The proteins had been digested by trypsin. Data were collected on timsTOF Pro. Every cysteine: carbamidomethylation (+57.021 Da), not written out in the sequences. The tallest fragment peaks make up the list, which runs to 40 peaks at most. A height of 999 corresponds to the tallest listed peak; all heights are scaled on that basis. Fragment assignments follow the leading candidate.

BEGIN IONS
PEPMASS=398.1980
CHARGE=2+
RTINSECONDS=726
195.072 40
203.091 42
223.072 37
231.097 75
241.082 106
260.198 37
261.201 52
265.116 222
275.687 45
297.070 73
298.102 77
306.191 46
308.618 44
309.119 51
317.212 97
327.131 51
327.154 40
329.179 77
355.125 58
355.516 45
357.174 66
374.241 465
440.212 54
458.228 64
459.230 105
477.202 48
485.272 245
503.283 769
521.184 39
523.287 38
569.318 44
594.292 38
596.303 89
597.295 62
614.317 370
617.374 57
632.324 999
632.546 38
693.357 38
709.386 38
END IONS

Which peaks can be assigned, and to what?
- 260.198: y2 +LK
- 317.212: y3 +G
- 374.241: y4 +G
- 503.283: y5 +E
- 632.324: y6 +E
- 485.272: y5-H2O
- 614.317: y6-H2O
- 265.116: a2

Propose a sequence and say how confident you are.
#1 YEEGGLK: 0.99

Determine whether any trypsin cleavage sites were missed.
None.

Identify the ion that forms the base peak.
For m/z 632.324, the assignment is y6: the last 6 residues (EEGGLK), charge 1+.